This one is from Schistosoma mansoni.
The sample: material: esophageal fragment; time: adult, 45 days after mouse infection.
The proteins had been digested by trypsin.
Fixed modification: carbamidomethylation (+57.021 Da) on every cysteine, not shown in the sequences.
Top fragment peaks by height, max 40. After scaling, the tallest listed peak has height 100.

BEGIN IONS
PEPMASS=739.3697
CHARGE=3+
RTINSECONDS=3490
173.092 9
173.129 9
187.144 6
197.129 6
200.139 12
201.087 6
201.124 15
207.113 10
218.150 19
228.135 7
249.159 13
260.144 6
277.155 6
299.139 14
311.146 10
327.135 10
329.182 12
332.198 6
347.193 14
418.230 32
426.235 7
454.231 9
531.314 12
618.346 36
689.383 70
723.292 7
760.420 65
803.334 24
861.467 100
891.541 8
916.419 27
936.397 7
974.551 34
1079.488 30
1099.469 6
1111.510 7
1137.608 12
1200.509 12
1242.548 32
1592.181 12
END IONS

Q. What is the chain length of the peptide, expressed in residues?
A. Length: 20 residues.

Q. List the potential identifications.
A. MKNGQEDIYYLTAASIAEAK
Confidence in the match: 0.99

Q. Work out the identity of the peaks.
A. 861.47 (y9+); 689.38 (y7+); 760.42 (y8+); 618.35 (y6+); 974.55 (y10+); 418.23 (y4+); 1242.55 (b10+); 1079.49 (b9+); 916.42 (b8+); 803.33 (b7+); 218.15 (y2+); 201.12 (y2-NH3+); 299.14 (YY-CO internal); 347.19 (y3+); 249.16 (IY-CO internal); 329.18 (y3-H2O+); 1137.61 (y11+); 531.31 (y5+); 200.14 (y2-H2O+); 327.14 (YY internal); 173.09 (TA internal); 277.16 (IY internal); 201.09 (AE internal); 260.14 (b2+)

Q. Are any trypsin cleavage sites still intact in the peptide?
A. Number missed: 1, directly after K2.